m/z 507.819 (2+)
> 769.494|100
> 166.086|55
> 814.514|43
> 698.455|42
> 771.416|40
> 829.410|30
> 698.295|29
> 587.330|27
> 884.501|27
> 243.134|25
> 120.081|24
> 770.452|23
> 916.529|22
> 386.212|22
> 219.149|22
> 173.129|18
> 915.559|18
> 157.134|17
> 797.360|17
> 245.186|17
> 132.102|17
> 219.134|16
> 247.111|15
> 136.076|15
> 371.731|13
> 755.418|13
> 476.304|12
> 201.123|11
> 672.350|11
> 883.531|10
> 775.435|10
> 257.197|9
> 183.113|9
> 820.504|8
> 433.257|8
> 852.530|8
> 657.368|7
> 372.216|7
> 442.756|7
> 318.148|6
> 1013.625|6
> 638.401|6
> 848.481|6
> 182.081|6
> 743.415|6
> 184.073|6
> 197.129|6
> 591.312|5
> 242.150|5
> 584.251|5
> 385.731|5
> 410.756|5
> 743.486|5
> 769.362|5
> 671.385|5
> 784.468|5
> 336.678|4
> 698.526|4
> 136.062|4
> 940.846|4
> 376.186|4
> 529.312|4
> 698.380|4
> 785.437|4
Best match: VTATRQLLL
Chance of being right: 0.99
Alternative assignments: none
Molecular formula: C45H83N13O13
Calculated mass: 1013.6233 Da
Share of listed intensity explained: 19%
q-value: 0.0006
Source protein: Fatty acyl-CoA reductase 2 (FAR2, Q96K12)
Protein positions: 129-137
Organism: Homo sapiens
Observed mass: 1013.623 Da
Fragment matches: y1 = 132.102 | a2 = 173.129 | b2-H2O = 183.113 | b2 = 201.123 | y2 = 245.186 | b7++ = 385.731 | b5 = 529.312 | b6 = 657.368 | b7 = 770.452 | y7 = 814.514 | b8 = 883.531 | y8 = 915.559
Probably mixed in: VM(ox)APRTVLL [z=2] - b2 = 247.111 | b3 = 318.148 | b6 = 672.350 | y6 = 698.455 | y7 = 769.494 | b7 = 771.416 | b8 = 884.501 | y8 = 916.529

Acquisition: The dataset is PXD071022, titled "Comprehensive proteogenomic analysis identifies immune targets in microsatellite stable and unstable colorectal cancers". In terms of species, the sample is from Homo sapiens. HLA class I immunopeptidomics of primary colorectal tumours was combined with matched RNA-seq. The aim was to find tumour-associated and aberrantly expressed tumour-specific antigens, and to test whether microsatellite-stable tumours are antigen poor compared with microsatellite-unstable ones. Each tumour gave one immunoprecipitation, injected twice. The peptides were measured without protease digestion. Measured on Orbitrap Ascend.